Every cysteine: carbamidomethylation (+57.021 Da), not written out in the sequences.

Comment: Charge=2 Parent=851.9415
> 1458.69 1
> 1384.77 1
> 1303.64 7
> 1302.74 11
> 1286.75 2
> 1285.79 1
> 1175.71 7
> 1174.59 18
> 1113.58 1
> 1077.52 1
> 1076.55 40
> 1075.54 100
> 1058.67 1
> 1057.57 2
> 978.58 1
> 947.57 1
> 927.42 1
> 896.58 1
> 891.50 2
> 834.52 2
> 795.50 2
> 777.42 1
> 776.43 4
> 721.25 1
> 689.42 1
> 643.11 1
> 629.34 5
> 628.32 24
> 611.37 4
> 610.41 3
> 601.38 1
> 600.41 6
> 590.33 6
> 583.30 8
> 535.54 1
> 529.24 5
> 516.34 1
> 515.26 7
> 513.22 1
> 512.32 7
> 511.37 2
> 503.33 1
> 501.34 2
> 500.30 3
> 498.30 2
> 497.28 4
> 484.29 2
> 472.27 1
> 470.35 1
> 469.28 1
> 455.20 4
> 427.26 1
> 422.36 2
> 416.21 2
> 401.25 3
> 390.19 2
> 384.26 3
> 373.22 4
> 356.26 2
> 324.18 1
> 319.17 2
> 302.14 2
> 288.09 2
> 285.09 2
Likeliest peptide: IMGVQVPSDSVSLASGR (confidence 99%)
Modifications: none
Formula: C71H123N21O25S
Mass error: -2.1 ppm
Matched intensity: 77%
Backbone bonds with an ion: 9 of 16
From protein: Uncharacterized protein (Tb11.01.1600, Q383U6)
Residues: 166-182
Species: Trypanosoma brucei
Order not shown by the fragments: I1-V4, P7-D9, S15-R17
Peak assignments: 319.17 y(3); 390.19 y(4); 503.33 y(5); 590.33 y(6); 689.42 y(7); 776.43 y(8); 1075.54 y(11); 1174.59 y(12); 1302.74 y(13); 401.25 b(4); 529.24 b(5); 628.32 b(6); 1113.58 b(11); 384.26 b(4)-NH3; 512.32 b(5)-NH3; 610.41 b(6)-H2O; 611.37 b(6)-NH3; 600.41 a(6); 513.22 b(5)-NH3 13C; 629.34 b(6) 13C; 777.42 y(8) 13C; 1076.55 y(11) 13C; 1175.71 y(12) 13C; 1303.64 y(13) 13C

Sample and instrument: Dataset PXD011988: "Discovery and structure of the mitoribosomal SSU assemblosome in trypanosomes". Species sampled: Trypanosoma brucei brucei TREU927. Protease for the digest: trypsin. The spectra were recorded on LTQ Orbitrap Elite. Fragments were measured at unit resolution, so match them within 0.5 m/z.